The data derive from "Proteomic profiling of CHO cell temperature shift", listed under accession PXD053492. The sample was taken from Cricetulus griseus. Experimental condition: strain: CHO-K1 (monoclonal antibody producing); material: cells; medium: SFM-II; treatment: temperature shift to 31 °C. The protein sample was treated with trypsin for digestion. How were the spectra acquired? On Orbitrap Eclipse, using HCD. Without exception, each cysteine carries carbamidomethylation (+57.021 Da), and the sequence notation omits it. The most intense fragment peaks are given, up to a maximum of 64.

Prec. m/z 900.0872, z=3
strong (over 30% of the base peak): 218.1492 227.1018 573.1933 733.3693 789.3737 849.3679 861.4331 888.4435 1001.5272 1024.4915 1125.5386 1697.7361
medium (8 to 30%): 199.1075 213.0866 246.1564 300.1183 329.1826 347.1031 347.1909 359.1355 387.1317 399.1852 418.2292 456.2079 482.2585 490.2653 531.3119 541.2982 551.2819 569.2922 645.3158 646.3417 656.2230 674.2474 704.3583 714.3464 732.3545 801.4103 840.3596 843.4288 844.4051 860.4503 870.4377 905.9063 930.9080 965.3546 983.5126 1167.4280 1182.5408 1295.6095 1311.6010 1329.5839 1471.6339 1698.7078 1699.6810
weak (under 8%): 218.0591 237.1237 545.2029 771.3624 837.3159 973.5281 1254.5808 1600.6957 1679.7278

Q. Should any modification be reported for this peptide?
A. Nope.

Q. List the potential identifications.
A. SPDVGLYGVIPECGETYQSDLAEAK
Certainty: high, 99%

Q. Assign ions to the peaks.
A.
218.1492: y(2)
347.1909: y(3)
418.2292: y(4)
531.3119: y(5)
646.3417: y(6)
733.3693: y(7)
861.4331: y(8)
1024.4915: y(9)
1125.5386: y(10)
1254.5808: y(11)
1311.6010: y(12)
1471.6339: y(13)
1697.7361: y(15)
849.3679: y(15)++
905.9063: y(16)++
300.1183: b(3)
399.1852: b(4)
456.2079: b(5)
569.2922: b(6)
732.3545: b(7)
789.3737: b(8)
888.4435: b(9)
1001.5272: b(10)
329.1826: y(3)-H2O
844.4051: y(8)-NH3
1679.7278: y(15)-H2O
840.3596: y(15)-H2O++
551.2819: b(6)-H2O
714.3464: b(7)-H2O
771.3624: b(8)-H2O
870.4377: b(9)-H2O
983.5126: b(10)-H2O
541.2982: a(6)
704.3583: a(7)
860.4503: a(9)
973.5281: a(10)
199.1075: int(PE-CO)
213.0866: int(PD)
218.0591: int(CG)
227.1018: int(PE)
347.1031: int(ECG)
387.1317: int(PEC)
482.2585: int(PDVGL)
573.1933: int(PECGE)
674.2474: int(PECGET)